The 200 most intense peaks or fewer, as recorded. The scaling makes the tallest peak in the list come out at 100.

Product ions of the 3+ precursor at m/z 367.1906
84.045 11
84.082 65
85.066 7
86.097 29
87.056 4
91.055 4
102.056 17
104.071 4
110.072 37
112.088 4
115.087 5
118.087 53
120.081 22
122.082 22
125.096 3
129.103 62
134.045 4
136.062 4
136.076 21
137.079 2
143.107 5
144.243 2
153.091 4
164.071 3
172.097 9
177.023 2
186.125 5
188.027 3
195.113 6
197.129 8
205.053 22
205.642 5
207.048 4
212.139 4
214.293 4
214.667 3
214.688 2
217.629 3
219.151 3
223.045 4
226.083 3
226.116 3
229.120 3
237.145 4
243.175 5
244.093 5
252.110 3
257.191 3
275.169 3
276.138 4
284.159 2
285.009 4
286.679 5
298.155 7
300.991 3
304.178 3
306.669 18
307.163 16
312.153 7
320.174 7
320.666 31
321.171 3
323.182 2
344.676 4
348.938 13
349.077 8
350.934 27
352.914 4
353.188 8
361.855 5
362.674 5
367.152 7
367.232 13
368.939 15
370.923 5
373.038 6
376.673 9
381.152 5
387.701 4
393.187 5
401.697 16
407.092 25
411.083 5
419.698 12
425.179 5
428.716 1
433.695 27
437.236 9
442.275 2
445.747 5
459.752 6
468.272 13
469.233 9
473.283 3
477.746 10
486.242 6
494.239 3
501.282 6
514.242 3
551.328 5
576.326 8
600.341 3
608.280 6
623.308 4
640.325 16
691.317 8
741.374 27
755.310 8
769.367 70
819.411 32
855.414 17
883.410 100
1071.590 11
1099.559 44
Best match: KM[Oxidation]LNHENVV
Estimated probability: 99%
Mass error: +0.7 ppm
Explained intensity: 49%
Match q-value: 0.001
Protein match: Serine/threonine-protein kinase Chk1 (CHEK1, O14757)
Position in protein: 60-68
Observed mass: 1098.550 Da
Residues whose order the peaks leave open: K1-M2, N4-H5
Fragment matches: 84.05 = imm E-18 | 84.08 = imm K-17 | 86.10 = imm L/I | 87.06 = imm N | 102.06 = imm E | 110.07 = imm H | 118.09 = y1 | 195.11 = b3^2 | 212.14 = b2-64 | 276.14 = b2 | 312.15 = b5-17^2 | 320.67 = b5^2 | 321.17 = b5^2 M+1 | 376.67 = b6-17^2 | 381.15 = NHE internal | 433.70 = b7-17^2 | 494.24 = LNHE internal | 576.33 = b5-64 | 640.33 = b5 | 741.37 = a6 | 769.37 = b6 | 819.41 = b7-64 | 855.41 = a7 | 883.41 = b7 | 1099.56 = p

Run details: Species: Homo sapiens. Experimental condition: extract: MHC class I immunoprecipitated peptides. Which protease was used? None; the peptides were measured undigested. Spectra from orbitrap.